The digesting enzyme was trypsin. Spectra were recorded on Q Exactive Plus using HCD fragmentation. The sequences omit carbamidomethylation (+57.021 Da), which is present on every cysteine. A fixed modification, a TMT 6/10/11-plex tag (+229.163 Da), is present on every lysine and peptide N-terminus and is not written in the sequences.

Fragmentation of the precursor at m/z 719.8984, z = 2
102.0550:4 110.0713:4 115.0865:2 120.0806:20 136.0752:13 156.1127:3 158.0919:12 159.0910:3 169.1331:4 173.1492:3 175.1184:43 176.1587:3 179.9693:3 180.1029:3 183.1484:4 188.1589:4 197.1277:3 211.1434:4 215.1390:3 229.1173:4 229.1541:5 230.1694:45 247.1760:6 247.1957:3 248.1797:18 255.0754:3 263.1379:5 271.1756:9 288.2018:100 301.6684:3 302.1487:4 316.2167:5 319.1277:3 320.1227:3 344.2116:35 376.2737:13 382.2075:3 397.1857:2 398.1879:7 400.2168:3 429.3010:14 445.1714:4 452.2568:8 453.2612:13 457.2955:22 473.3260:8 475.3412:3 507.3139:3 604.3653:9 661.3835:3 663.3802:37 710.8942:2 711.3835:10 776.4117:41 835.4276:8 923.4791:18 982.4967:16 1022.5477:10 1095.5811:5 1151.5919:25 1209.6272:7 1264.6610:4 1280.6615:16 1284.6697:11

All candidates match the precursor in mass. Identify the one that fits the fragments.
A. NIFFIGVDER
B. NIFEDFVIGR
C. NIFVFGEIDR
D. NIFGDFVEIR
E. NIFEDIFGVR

Choice D (NIFGDFVEIR).

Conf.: 99%
Fragment annotation:
y1: 175.1184
y2: 288.2018
y5: 663.3802
y7: 835.4276
y8: 982.4967
y9: 1095.5811
b1: 344.2116
b2: 457.2955
b3: 604.3653
b4: 661.3835
b5: 776.4117
b6: 923.4791
b7: 1022.5477
b8: 1151.5919
y1-NH3: 158.0919
y2-NH3: 271.1756
y3-NH3: 400.2168
a1: 316.2167
a2: 429.3010
parent-H2O++: 710.8942
parent-NH3++: 711.3835
int(VE): 229.1173
int(FGD): 320.1227
Imm-E: 102.0550
Imm-F: 120.0806
intact tag: 230.1694